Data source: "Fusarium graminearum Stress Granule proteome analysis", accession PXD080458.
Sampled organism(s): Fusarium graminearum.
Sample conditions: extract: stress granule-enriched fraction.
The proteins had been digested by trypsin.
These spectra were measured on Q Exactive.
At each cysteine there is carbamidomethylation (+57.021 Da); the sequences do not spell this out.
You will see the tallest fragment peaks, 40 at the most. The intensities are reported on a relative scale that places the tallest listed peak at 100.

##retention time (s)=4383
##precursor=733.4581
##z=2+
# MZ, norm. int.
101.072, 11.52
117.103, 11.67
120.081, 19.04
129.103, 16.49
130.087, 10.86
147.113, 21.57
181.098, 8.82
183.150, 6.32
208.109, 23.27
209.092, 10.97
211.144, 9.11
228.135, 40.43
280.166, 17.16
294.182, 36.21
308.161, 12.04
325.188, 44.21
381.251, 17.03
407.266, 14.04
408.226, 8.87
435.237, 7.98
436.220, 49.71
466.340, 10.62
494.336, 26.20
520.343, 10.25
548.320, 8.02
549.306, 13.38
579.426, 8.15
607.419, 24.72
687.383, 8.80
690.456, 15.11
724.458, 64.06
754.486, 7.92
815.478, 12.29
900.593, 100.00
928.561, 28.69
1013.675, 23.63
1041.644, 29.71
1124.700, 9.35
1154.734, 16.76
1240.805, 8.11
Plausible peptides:
* QPVQLPLGLLIFK (confidence 99%)
Mods: none
Molecular formula: C72H120N16O16
Calculated mass: 1464.9068 Da
Matched intensity: 89%
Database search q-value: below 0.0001
Species: Gibberella zeae
Neutral mass: 1464.902 Da
Assigned peaks:
101.072	a1
120.081	imm F
129.103	y1-H2O
130.087	y1-NH3
147.113	y1
183.150	internal-LP-CO
208.109	b2-H2O
209.092	b2-NH3
211.144	internal-LP
228.135	internal-VQ
294.182	y2
308.161	b3-NH3
325.188	b3
381.251	internal-LPLG
407.266	y3
435.237	b4-H2O
436.220	b4-NH3
494.336	internal-PLGLL
548.320	b5-H2O
549.306	b5-NH3
607.419	internal-PLGLLI
690.456	y6
724.458	precursor-H2O^2+
815.478	b8-H2O
900.593	y8
928.561	b9-H2O
1013.675	y9
1041.644	b10-H2O
1124.700	y10-NH3
1154.734	b11-H2O
1240.805	y11